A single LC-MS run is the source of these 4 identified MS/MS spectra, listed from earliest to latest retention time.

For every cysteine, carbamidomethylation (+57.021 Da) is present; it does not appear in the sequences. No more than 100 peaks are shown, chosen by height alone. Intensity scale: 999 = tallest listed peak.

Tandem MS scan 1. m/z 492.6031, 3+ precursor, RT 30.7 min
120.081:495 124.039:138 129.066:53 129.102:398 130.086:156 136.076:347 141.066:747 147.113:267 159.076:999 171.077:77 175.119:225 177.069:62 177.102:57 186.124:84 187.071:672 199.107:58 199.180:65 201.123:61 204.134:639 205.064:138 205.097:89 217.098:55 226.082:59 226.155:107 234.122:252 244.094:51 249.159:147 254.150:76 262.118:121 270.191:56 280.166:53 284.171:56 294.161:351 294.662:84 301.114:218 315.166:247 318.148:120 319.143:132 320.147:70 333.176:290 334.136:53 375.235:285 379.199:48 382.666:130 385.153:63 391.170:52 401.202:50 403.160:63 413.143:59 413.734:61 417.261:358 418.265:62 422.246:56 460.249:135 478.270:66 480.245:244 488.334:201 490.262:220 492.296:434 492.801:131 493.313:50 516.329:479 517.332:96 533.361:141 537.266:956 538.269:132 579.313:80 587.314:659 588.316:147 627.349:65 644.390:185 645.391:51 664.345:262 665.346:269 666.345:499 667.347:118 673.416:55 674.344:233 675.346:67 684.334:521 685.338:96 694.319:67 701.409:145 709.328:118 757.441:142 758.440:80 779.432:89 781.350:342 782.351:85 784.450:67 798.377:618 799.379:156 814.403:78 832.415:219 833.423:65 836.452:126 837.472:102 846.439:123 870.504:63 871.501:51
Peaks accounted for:
175.119: y1+
375.235: y3+
490.262: y4+
587.314: y5+
294.161: y5++
674.344: y6+
832.415: y8+
270.191: b2+
417.261: b3+
516.329: b4+
644.390: b5+
701.409: b6+
379.199: y7-H2O++
814.403: y8-H2O+
784.450: b7-H2O+
488.334: a4+
673.416: a6+
120.081: imm. F
294.662: y5++ 13C
418.265: b3+ 13C
517.332: b4+ 13C
588.316: y5+ 13C
645.391: b5+ 13C
675.346: y6+ 13C
833.423: y8+ 13C
Likeliest peptide: RIFVQGTSPDSIR
Certainty: 99%
Cleavages seen: 10 of 12
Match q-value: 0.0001
Observed mass: 1474.787 Da

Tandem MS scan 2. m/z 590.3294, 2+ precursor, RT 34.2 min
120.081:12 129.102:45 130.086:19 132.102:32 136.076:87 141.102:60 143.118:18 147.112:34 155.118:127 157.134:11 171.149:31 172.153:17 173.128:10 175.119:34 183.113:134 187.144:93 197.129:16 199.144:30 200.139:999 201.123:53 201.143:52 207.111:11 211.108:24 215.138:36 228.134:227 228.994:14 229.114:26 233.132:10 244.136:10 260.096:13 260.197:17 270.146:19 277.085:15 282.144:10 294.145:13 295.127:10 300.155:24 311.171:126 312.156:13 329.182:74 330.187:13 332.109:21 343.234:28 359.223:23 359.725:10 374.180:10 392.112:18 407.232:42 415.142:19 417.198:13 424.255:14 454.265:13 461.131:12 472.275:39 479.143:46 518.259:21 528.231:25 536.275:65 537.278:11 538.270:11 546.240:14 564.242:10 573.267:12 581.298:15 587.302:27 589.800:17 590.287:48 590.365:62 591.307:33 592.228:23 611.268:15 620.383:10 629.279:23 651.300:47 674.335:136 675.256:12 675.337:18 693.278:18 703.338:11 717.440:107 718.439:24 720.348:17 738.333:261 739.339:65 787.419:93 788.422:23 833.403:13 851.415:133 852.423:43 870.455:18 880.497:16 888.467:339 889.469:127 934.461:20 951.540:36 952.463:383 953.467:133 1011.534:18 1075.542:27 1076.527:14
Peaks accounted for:
175.119: y1+
620.383: y5+
717.440: y6+
359.223: y6++
880.497: y7+
951.540: y8+
300.155: b3+
211.108: b2-H2O+
282.144: b3-H2O+
201.123: a2+
120.081: imm. F
136.076: imm. Y
359.725: y6++ 13C
718.439: y6+ 13C
Likeliest peptide: EVAYPLGFKR
Certainty: 90%
Cleavages seen: 5 of 9
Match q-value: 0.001
Observed mass: 1178.644 Da
Likely co-fragmented peptide: NITISDEM(+15.99)IK [z=2] - y1+ 147.112, b2+ 228.134, y2+ 260.197, b3+ 329.182, y3+ 407.232, y4+ 536.275, y5+ 651.300, y6+ 738.333, y7+ 851.415, y8+ 952.463

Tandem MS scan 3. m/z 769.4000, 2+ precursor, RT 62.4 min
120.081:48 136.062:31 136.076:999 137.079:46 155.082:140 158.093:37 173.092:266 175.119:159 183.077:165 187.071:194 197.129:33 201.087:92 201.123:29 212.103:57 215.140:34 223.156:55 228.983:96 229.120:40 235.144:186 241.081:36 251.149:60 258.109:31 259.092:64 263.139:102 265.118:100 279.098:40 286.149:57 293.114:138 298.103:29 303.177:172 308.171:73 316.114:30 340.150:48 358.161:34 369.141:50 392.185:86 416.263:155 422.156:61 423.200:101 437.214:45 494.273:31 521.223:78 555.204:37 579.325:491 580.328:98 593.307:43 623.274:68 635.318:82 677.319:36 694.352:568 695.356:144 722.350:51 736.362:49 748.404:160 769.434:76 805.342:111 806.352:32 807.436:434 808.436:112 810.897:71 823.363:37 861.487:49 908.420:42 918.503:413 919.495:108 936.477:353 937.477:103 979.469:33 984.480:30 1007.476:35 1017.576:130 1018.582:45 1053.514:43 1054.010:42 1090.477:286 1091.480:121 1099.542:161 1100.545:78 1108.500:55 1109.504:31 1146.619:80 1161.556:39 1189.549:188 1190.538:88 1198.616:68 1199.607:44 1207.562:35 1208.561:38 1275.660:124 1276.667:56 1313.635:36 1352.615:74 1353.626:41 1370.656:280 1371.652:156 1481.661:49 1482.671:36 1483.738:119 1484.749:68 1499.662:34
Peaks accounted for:
175.119: y1+
635.318: y5+
748.404: y6+
861.487: y7+
918.503: y8+
1017.576: y9+
1146.619: y10+
1275.660: y11+
263.139: b2+
392.185: b3+
521.223: b4+
677.319: b6+
158.093: y1-NH3+
286.149: y2-H2O+
235.144: a2+
340.150: int(EEV-H2O)
358.161: int(EEV)
422.156: int(YEE)
136.076: imm. Y
137.079: imm. Y 13C
1018.582: y9+ 13C
1276.667: y11+ 13C
Likeliest peptide: VYEEVGIITVMER
Certainty: 99%
Cleavages seen: 8 of 12
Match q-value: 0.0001
Observed mass: 1536.785 Da

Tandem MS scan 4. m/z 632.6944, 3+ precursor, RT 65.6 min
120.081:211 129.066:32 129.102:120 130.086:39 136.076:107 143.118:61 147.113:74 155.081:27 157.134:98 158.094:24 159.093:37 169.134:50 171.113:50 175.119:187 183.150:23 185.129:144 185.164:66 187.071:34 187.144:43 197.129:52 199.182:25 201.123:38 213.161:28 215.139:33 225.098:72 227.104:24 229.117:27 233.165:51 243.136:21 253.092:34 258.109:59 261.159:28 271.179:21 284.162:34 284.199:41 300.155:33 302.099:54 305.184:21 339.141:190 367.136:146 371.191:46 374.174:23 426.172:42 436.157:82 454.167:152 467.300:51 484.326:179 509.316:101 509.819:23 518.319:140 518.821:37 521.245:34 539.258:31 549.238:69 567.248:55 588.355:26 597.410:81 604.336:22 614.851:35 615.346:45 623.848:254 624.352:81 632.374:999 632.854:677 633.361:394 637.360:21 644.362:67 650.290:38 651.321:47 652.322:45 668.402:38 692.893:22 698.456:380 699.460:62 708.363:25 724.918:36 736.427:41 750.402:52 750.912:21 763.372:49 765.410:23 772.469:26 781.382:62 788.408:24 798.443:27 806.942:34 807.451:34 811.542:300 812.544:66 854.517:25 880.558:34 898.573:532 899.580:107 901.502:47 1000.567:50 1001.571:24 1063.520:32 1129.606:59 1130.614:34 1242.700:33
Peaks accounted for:
147.113: y1+
305.184: y3+
644.362: y6+
772.469: y7+
901.502: y8+
1000.567: y9+
1129.606: y10+
1242.700: y11+
692.893: y13++
750.402: y14++
806.942: y15++
185.129: b2+
284.199: b3+
129.102: y1-H2O+
130.086: y1-NH3+
201.123: y2-NH3+
798.443: y15-NH3++
157.134: a2+
1001.571: y9+ 13C
1130.614: y10+ 13C
Likeliest peptide: IAVLDAALEVEKPEISAK
Certainty: 90%
Cleavages seen: 12 of 17
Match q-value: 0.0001
Observed mass: 1895.061 Da

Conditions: Sample conditions: organism: Metallosphaera javensis; material: whole cells; treatment: none (host monoculture). Cleaved with trypsin. Fragmentation: HCD; instrument: Orbitrap Exploris 480.